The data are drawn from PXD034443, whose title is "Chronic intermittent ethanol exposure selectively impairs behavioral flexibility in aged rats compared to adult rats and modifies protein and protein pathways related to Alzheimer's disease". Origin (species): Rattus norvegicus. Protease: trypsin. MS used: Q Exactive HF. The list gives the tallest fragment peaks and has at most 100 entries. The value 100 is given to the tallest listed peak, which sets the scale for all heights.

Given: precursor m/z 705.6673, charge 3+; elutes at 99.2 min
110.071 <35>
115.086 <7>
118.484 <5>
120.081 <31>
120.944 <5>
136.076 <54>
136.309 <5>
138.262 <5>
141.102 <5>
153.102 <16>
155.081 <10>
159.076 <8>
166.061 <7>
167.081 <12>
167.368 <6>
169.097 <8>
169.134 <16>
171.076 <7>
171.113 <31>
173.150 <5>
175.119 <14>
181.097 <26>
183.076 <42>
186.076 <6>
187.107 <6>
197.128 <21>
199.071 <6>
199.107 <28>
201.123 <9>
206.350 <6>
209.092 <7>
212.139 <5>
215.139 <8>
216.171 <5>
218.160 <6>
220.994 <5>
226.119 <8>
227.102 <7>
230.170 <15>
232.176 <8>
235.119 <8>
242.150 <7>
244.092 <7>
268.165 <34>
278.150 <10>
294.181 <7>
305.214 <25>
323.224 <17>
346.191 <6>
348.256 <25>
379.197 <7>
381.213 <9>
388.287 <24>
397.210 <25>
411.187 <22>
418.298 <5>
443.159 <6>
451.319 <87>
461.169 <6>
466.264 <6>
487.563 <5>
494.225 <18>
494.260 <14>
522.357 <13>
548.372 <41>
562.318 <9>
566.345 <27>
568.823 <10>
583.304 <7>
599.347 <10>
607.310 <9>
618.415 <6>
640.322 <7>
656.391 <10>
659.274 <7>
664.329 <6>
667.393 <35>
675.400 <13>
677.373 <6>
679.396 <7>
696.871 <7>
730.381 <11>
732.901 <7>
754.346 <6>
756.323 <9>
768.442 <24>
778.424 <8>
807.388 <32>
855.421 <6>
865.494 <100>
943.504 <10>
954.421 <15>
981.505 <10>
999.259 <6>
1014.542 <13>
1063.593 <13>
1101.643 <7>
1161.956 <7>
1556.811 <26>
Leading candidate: (+42.01)-SALT(+79.97)PPTDM(+15.99)PTPTTDK(+304.21), 80%; (+42.01)-S(+79.97)ALTPPTDM(+15.99)PTPTTDK(+304.21), 15%
These differ only in where the modification sits.
Protein match: Protein RUFY3 (Rufy3, Q5FVJ0)
Taxon: Rattus norvegicus
Annotation, assuming the first:
865.494 → y5
451.319 → y1
183.076 → b2-H2O
667.393 → y3
807.388 → b8-H3PO4
566.345 → y2
1556.811 → y12-CH4SO
397.210 → b4-H3PO4
305.214 → intact tag
768.442 → y4
411.187 → internal PPTD
954.421 → b9-H3PO4
494.260 → b5-H3PO4
1063.593 → y7
659.274 → internal PTDM(+15.99)PT
461.169 → internal PTDM(+15.99)